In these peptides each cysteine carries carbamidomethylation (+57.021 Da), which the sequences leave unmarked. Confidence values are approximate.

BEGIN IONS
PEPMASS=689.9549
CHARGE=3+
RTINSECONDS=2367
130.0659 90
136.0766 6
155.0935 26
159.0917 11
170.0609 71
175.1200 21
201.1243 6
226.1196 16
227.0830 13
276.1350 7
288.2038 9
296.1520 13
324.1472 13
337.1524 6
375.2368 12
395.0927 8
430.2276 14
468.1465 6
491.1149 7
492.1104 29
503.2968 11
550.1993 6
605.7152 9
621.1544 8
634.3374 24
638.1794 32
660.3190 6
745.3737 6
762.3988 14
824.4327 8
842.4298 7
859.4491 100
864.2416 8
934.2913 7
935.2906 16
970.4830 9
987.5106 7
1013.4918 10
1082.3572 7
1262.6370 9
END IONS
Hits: {"HWNEWGAFQPQMQSLR with an iron(III) ion in place of three protons (+52.911 Da); the site is not settled": 0.90}
Protein: Beta-crystallin B1 (CRYBB1, P53674)
Protein positions: 215-230
Neutral mass: 2066.843 Da
Identified fragments: 159.0917 is immonium W, 175.1200 is y1+, 201.1243 is SL internal, 226.1196 is QP internal, 276.1350 is FQ internal, 288.2038 is y2+, 296.1520 is a2+, 324.1472 is b2+, 375.2368 is y3+, 430.2276 is y7++, 503.2968 is y4+, 634.3374 is y5+, 745.3737 is y6-NH3+, 762.3988 is y6+, 842.4298 is y7-NH3+, 859.4491 is y7+, 934.2913 is b7+, 970.4830 is y8-NH3+, 987.5106 is y8+, 1262.6370 is y11+

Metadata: This one is from Homo sapiens. Proteins were digested with trypsin. MS/MS on Q Exactive, fragmentation by HCD.